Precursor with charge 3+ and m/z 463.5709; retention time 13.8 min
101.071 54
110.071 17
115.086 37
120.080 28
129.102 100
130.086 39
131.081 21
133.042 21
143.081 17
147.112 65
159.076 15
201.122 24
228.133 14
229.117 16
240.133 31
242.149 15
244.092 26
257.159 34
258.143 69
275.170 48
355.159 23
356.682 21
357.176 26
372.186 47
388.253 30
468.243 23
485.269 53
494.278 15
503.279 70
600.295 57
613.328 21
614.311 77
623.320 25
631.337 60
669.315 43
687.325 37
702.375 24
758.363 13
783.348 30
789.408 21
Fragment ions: y1+ +K 147.11; y2+ +Q 275.17; y3+ +I 388.25; y4+ +D 503.28; y5+ +Q 631.34; y6+ +A 702.38; y7+ +S 789.41; b2+ +KE 258.14; b3+ +N 372.19; b4+ +L 485.27; b5+ +D 600.30; b6+ +S 687.33; b7+ +A 758.36; y1-H2O+ 129.10; y1-NH3+ 130.09; y2-H2O+ 257.16; y5-H2O+ 613.33; y5-NH3+ 614.31; b2-H2O+ 240.13; b3-NH3+ 355.16; b4-NH3+ 468.24; b6-H2O+ 669.32; int(SA-CO) 131.08; int(SA) 159.08; int(LD-CO) 201.12; int(NL) 228.13; int(LD) 229.12; int(IQ) 242.15; int(EN) 244.09; int(ENL) 357.18; imm. Q 101.07
Candidate sequences: {"KENLDSAQDIQK": 0.99}
Modified residues: none | Backbone bonds with an ion: 10 of 11 | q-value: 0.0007 | Source protein: Spectrin alpha chain, non-erythrocytic 1-like (LOC116308157, A0A6P8J9G7) | Position in protein: 1173-1184 | Measured neutral mass: 1387.691 Da | Residues whose order the peaks leave open: K1-E2

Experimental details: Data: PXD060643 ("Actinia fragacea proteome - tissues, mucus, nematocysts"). The sample was obtained from Actinia fragacea. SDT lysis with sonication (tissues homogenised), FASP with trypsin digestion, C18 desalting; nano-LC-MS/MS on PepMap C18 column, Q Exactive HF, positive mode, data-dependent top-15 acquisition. Experimental condition: extract: SDT buffer protein extract, trypsin digest. The protease here was trypsin. Mass spectrometer Q Exactive HF, fragmentation HCD.